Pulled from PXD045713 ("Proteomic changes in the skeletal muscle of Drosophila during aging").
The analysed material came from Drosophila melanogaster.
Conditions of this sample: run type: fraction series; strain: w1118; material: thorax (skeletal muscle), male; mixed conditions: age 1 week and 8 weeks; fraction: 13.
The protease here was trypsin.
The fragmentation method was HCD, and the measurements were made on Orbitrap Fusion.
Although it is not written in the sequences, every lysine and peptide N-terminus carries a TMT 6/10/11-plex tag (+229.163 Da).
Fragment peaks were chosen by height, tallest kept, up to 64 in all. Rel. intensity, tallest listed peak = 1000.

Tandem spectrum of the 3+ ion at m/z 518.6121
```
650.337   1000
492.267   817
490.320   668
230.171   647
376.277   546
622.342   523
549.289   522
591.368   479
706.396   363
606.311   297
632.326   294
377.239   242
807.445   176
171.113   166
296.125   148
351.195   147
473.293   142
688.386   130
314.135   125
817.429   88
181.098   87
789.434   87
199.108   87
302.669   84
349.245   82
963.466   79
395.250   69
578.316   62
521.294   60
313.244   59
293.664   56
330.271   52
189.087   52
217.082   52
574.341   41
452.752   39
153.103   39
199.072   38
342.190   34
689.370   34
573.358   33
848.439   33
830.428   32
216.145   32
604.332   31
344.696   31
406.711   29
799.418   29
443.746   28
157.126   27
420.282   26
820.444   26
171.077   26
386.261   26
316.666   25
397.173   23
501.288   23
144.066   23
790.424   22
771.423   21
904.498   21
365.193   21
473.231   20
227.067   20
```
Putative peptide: FDGTPTDTNK
Confidence: 99%
PTMs: only the fixed ones
Chemical formula: C62[13C]8H110N14[15N]2O23
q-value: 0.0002
What each peak is:
mz,ion
171.113,internal-TP-28
181.098,internal-TP-18
189.087,internal-TD-28
199.072,internal-TD-18
199.108,internal-TP
217.082,internal-TD
230.171,cleaved tag
296.125,internal-PTD-18
314.135,internal-PTD
344.696,y4-18^2+
349.245,a1
376.277,y1
377.239,b1
443.746,y6-18^2+
452.752,y6^2+
473.293,y2-17
490.320,y2
492.267,b2
521.294,a3
549.289,b3
573.358,y3-18
574.341,y3-17
591.368,y3
622.342,a4
632.326,b4-18
650.337,b4
688.386,y4-18
689.370,y4-17
706.396,y4
789.434,y5-18
790.424,y5-17
807.445,y5
820.444,a6
830.428,b6-18
848.439,b6
904.498,y6
963.466,b7